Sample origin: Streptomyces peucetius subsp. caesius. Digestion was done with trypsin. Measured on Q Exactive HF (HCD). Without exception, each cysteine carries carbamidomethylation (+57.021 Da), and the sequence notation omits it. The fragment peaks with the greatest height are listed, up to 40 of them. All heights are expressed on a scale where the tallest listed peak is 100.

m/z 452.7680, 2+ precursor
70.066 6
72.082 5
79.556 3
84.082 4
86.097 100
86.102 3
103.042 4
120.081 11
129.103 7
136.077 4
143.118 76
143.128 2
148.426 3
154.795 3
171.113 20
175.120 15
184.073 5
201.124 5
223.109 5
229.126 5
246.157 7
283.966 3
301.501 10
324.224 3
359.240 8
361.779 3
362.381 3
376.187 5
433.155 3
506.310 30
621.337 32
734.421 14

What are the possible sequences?
GLLDFIAR 99%

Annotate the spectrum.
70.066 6 ?
72.082 5 ?
79.556 3 ?
84.082 4 ?
86.097 100 imm L/I
86.102 3 ?
103.042 4 ?
120.081 11 imm F
129.103 7 ?
136.077 4 ?
143.118 76 a2+
143.128 2 ?
148.426 3 ?
154.795 3 ?
171.113 20 b2+
175.120 15 y1+
184.073 5 ?
201.124 5 ?
223.109 5 ?
229.126 5 ?
246.157 7 y2+
283.966 3 ?
301.501 10 ?
324.224 3 ?
359.240 8 y3+
361.779 3 ?
362.381 3 ?
376.187 5 int(LDF)
433.155 3 ?
506.310 30 y4+
621.337 32 y5+
734.421 14 y6+

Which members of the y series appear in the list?
y1, y2, y3, y4, y5 and y6.

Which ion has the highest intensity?
The identity of the m/z 86.097 peak is imm L/I: the immonium ion of leucine or isoleucine.

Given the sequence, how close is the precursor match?
The mass error is +4.0 ppm, as the calculated m/z is 452.7662.

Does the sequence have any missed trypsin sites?
It has none.